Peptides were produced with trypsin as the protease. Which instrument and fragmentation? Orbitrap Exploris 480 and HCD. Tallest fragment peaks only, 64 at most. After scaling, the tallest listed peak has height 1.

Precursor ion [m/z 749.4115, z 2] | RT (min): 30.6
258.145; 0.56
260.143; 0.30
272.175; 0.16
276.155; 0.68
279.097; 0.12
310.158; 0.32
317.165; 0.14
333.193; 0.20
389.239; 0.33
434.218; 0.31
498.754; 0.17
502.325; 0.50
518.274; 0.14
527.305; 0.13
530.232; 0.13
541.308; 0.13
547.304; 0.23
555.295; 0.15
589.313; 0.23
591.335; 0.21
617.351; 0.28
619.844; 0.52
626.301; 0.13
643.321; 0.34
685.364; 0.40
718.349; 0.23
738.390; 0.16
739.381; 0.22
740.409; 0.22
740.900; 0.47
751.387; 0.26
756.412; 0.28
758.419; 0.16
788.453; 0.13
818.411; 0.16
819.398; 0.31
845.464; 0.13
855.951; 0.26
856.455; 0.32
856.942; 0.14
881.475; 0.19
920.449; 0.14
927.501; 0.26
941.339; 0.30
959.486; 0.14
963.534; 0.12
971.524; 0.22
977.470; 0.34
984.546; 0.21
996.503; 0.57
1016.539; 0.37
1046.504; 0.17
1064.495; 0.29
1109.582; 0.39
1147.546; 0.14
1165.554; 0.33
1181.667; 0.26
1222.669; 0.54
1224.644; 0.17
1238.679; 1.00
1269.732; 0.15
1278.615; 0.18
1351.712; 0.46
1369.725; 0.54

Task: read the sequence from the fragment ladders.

Charge 2+ and m/z 749.4115 put the neutral mass of the precursor at 1496.808 Da.

With water plus a proton (19.018) as the starting point, the y ladder from the C-terminus reads:
y2 276.155: +257.137 = perhaps E + K, or R + T (order unknown)
y3 389.239: +113.084 = L/I
y4 502.325: +113.086 = L/I
y5 617.351: +115.026 = D
y6 971.524: +354.173 = K(+226.08)
y8 1181.667: +210.143 = perhaps L/I + P (order unknown)
y9 1238.679: +57.012 = G
y10 1369.725: +131.046 = M
Gap between the last y ion and the whole peptide (MH+): 128.09 = K

The b ions, taken from the N-terminus, build up from a proton (1.007):
b2 260.143: +259.136 = perhaps K + M (order unknown)
b3 317.165: +57.022 = G
b5 527.305: +210.140 = perhaps L/I + P (order unknown)
b6 881.475: +354.170 = K(+226.08)
b7 996.503: +115.028 = D
b8 1109.582: +113.079 = L/I
b9 1222.669: +113.087 = L/I
b10 1351.712: +129.043 = E
From the last b ion to the whole peptide (MH+, less water): 128.09 = K

Partial sequence: KMG[210.140 Da]K[+226.0776]DLLEK. Any L could be I.

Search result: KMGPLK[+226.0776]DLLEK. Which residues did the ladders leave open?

- PL: calculated 210.137, observed 210.140
Whole peptide: calculated 1496.809 Da, measured 1496.808.

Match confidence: 0.90
Identified fragments: {"258.145": "y2-H2O", "260.143": "b2", "276.155": "y2", "317.165": "b3", "389.239": "y3", "498.754": "b7^2+", "502.325": "y4", "527.305": "b5", "555.295": "b8^2+", "591.335": "y8^2+", "617.351": "y5", "619.844": "y9^2+", "685.364": "y10^2+", "740.409": "p-H2O^2+", "740.900": "p-NH3^2+", "881.475": "b6", "971.524": "y6", "996.503": "b7", "1109.582": "b8", "1181.667": "y8", "1222.669": "b9", "1238.679": "y9", "1351.712": "b10", "1369.725": "y10"}